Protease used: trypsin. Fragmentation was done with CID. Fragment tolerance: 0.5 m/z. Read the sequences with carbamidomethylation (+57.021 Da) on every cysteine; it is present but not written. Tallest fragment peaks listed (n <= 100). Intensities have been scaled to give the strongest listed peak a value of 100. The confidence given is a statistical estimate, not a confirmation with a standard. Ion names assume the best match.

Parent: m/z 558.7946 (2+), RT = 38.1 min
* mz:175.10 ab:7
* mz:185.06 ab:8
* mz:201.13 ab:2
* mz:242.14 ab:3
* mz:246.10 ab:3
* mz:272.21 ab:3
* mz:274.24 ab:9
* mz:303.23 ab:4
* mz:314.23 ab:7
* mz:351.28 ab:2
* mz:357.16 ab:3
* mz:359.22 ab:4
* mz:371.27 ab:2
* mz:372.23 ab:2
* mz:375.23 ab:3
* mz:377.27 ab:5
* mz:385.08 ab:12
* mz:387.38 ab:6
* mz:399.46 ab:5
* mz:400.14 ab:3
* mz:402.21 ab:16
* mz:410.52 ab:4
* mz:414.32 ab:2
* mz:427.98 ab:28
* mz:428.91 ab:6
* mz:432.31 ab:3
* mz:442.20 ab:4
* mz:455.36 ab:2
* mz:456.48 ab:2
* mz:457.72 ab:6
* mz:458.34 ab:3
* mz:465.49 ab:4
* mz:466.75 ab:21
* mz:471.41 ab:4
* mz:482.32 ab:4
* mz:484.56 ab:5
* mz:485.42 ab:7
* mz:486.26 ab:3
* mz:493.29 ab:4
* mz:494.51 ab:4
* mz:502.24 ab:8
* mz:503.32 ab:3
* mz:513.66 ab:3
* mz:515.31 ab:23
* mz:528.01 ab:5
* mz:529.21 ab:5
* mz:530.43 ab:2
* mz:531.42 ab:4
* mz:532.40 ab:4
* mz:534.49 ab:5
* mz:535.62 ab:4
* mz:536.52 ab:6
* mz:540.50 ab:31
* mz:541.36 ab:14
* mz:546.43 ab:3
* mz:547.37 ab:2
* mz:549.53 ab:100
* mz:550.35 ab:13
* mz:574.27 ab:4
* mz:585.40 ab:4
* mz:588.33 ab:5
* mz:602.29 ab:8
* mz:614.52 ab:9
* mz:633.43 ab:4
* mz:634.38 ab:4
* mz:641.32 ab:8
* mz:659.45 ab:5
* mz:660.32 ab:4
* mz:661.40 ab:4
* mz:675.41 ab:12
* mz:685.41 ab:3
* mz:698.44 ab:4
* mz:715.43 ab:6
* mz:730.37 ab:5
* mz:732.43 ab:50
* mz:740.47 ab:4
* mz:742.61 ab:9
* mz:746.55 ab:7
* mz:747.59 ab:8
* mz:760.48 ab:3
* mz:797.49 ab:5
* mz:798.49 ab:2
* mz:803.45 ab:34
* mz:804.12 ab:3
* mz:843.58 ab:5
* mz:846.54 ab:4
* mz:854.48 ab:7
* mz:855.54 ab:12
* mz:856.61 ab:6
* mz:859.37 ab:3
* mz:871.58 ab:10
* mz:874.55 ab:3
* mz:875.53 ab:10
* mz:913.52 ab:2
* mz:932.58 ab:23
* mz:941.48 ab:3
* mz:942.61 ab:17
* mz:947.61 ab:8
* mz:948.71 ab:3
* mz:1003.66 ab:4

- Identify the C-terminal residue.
  The residue is arginine (R).

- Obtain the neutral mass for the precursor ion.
  That works out to 1115.575 Da: (m/z − 1.00728) × 2.

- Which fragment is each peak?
  175.10 is y1, 274.24 is y2, 387.38 is y3, 515.31 is y4, 675.41 is y5, 732.43 is y6, 803.45 is y7, 402.21 is y7++, 932.58 is y8, 466.75 is y8++, 502.24 is y9++, 314.23 is b3, 442.20 is b5, 602.29 is b6, 730.37 is b7, 942.61 is b9, 715.43 is y6-NH3, 414.32 is a5, 549.53 is parent-H2O++

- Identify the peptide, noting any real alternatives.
  LAEAGCQIVR, probability 0.99

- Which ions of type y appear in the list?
  y1, y2, y3, y4, y5, y6, y7, y8 and y9.

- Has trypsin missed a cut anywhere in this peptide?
  It has none.